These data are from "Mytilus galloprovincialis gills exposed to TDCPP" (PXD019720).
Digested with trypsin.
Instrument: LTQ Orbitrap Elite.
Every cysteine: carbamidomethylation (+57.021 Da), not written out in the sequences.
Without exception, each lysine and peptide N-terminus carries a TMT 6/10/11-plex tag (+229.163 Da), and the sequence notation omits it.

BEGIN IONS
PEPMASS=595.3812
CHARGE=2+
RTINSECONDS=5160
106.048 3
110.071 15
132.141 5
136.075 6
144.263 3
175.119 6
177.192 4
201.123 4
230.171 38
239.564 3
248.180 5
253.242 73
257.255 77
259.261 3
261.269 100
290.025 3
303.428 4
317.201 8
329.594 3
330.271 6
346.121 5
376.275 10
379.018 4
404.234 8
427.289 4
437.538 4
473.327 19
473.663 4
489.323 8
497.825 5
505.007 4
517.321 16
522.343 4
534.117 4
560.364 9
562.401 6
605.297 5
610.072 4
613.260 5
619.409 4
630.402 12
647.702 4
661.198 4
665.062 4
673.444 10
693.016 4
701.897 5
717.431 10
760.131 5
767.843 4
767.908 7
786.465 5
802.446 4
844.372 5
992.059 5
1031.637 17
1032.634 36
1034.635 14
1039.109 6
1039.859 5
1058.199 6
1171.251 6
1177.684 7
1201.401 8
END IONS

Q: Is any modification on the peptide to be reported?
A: No modifications to list.

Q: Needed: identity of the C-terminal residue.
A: K = lysine.

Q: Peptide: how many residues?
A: The peptide has 7 residues.

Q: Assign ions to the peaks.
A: y1 = 376.275, y2 = 473.327, y3 = 560.364, y4 = 673.444, b1 = 317.201, b2 = 404.234, b3 = 517.321, b4 = 630.402, b5 = 717.431, a3 = 489.323, cleaved tag = 230.171

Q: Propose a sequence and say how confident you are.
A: {"SSIISPK": "95%"}